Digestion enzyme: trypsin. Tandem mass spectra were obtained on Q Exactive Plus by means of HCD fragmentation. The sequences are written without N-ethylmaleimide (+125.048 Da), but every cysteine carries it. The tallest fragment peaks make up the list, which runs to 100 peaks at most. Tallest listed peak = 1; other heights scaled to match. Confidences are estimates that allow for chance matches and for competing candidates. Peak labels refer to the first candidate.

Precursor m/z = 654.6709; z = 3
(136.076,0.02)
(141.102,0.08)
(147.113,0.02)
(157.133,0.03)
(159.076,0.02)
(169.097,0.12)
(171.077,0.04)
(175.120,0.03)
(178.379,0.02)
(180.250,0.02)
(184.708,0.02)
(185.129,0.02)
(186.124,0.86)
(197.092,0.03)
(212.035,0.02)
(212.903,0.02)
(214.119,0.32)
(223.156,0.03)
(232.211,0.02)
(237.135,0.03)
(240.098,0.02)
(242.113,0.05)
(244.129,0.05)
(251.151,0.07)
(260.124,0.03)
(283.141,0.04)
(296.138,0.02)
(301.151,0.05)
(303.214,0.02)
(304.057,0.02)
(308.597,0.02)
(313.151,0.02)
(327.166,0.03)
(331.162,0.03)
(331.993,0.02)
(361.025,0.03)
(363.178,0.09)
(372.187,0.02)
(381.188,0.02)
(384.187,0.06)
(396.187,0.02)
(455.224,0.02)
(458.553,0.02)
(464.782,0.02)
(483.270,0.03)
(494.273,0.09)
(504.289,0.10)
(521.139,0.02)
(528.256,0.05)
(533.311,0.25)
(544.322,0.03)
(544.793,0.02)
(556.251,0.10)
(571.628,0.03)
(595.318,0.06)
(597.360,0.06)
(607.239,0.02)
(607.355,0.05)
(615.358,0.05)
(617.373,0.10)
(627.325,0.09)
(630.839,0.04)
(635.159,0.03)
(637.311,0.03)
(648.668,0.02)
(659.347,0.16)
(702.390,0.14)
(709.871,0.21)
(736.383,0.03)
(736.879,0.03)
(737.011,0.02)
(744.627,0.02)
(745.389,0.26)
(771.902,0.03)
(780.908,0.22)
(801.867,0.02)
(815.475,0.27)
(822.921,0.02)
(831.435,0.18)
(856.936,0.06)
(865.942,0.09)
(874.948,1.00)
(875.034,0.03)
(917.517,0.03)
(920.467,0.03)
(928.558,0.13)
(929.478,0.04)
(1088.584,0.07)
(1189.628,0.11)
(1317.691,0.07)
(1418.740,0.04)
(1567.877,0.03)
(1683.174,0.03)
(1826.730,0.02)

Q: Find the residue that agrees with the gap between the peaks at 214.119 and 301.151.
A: A residue mass of 87.032, that of serine (S), matches the observed gap of 87.032.

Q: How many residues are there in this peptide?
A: The peptide is 20 residues long.

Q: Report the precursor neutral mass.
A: First m/z − 1.00728, then × 3: 1960.991 Da.

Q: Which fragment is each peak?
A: 147.113 = y_1+ | 303.214 = y_2+ | 504.289 = y_4+ | 617.373 = y_5+ | 917.517 = y_8+ | 1088.584 = y_10+ | 544.793 = y_10++ | 1189.628 = y_11+ | 595.318 = y_11++ | 630.839 = y_12++ | 1317.691 = y_13+ | 659.347 = y_13++ | 1418.740 = y_14+ | 709.871 = y_14++ | 745.389 = y_15++ | 780.908 = y_16++ | 831.435 = y_17++ | 874.948 = y_18++ | 214.119 = b_2+ | 301.151 = b_3+ | 736.383 = y_15-H2O++ | 736.879 = y_15-NH3++ | 771.902 = y_16-H2O++ | 822.921 = y_17-NH3++ | 865.942 = y_18-H2O++ | 197.092 = b_2-NH3+ | 283.141 = b_3-H2O+ | 384.187 = b_4-H2O+ | 455.224 = b_5-H2O+ | 186.124 = a_2+ | 648.668 = p-H2O+++ | 159.076 = int(TG) | 242.113 = int(STA-H2O) | 244.129 = int(TAA) | 260.124 = int(STA) | 331.162 = int(STAA)

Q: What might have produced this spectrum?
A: NVSTAATGATGNNSVISNRK
Reliability: 99%

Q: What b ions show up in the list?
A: b2 and b3.

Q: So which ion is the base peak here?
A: The m/z 874.948 peak is y_18++, meaning the last 18 residues (STAATGATGNNSVISNRK), charge 2+.

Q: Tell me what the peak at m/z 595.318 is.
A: At m/z 595.318 the ion is y_11++, which denotes the last 11 residues (TGNNSVISNRK), charge 2+.

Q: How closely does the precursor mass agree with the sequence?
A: The calculated m/z comes out at 654.6715, for an error of -0.9 ppm.